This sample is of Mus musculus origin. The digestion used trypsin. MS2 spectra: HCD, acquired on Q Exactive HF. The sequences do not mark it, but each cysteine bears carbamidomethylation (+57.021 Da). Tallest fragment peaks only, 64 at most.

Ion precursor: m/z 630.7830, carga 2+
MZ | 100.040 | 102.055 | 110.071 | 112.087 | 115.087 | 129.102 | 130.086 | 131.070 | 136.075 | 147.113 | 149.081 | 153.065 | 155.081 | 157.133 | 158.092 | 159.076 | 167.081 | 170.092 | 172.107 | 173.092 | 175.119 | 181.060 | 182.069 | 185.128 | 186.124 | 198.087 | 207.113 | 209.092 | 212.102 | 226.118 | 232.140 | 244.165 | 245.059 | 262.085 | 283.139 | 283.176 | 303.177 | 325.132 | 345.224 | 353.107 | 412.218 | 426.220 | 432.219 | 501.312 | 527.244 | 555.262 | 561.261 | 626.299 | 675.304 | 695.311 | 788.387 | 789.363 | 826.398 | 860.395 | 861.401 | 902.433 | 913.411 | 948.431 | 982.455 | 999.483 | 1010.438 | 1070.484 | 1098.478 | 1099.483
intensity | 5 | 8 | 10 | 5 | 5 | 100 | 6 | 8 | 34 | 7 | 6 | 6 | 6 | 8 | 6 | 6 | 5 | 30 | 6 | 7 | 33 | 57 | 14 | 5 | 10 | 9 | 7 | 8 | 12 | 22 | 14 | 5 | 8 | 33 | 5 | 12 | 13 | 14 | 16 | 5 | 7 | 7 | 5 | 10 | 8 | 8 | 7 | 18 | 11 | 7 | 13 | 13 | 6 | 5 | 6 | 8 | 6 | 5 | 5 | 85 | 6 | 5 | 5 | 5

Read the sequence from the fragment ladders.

In neutral form, the 2+ precursor at m/z 630.7830 has a mass of 1259.551 Da.

The y ladder begins at 19.018 (water plus a proton) and is read from the C-terminus:
y1 175.119: +156.101 = R
y2 303.177: +128.058 = Q
y3 432.219: +129.042 = E
y4 561.261: +129.042 = E
y5 675.304: +114.043 = N
y6 788.387: +113.083 = L/I
y7 902.433: +114.046 = N
y8 999.483: +97.050 = P
The whole peptide (MH+) lies 261.08 above the last y ion, matching a gap that may be C(+57.02) + T, or M(+15.99) + N (this step gives no order)

What the steps support is [gap 261.08]PNLNEEQR; they leave the rest open. Leu and Ile weigh the same, so both are written L.

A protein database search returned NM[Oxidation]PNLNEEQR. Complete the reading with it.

NM[Oxidation] accounts for the 261.08 gap (calc. 261.078).
Total: 1259.556 Da calculated, 1259.551 Da from the precursor.

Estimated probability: 99%
What each peak is:
imm(E)	102.055
imm(R-NH3)	112.087
y1-NH3	158.092
y1	175.119
b2-CH4SO	198.087
b2-NH3	245.059
b2	262.085
y2	303.177
y3	432.219
y4	561.261
y5	675.304
y6	788.387
y7	902.433
y8-NH3	982.455
y8	999.483